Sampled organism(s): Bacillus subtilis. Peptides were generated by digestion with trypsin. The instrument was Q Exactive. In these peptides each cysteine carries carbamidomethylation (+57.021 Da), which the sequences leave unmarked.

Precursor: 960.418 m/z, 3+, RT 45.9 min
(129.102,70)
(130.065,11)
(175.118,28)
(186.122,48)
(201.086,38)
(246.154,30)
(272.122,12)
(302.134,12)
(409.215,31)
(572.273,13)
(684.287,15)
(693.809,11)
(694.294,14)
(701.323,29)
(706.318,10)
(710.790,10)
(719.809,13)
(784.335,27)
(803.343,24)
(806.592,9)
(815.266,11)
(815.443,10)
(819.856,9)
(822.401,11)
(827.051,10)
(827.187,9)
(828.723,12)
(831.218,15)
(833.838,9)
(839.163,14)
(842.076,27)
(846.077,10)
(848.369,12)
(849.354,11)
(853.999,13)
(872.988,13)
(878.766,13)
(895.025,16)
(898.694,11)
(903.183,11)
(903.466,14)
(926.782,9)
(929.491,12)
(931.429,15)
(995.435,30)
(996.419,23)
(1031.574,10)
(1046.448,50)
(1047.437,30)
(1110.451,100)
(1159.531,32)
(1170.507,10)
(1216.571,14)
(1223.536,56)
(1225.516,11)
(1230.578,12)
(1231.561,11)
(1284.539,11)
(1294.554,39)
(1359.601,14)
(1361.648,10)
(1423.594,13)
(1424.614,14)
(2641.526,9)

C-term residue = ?
The residue is arginine (R).

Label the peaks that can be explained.
175.12 -> y1 +R | 246.15 -> y2 +A | 409.22 -> y3 +Y | 572.27 -> y4 +Y | 701.32 -> y5 +E | 848.37 -> y6 +M[+15.9949] | 995.44 -> y7 +F | 1110.45 -> y8 +D | 1223.54 -> y9 +I | 1294.55 -> y10 +A | 1423.59 -> y11 +E | 201.09 -> b2 +EA | 1284.54 -> b12 | 684.29 -> y5-17 | 931.43 -> y7-64 | 1046.45 -> y8-64 | 1159.53 -> y9-64 | 1230.58 -> y10-64 | 719.81 -> b14-18^2 | 784.34 -> b15-18^2 | 819.86 -> b16-18^2 | 272.12 -> internal AEA | 302.13 -> internal TAE

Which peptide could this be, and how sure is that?
EAGKPWNEADADTAEAIDFM[+15.9949]EYYAR
Confidence: 0.99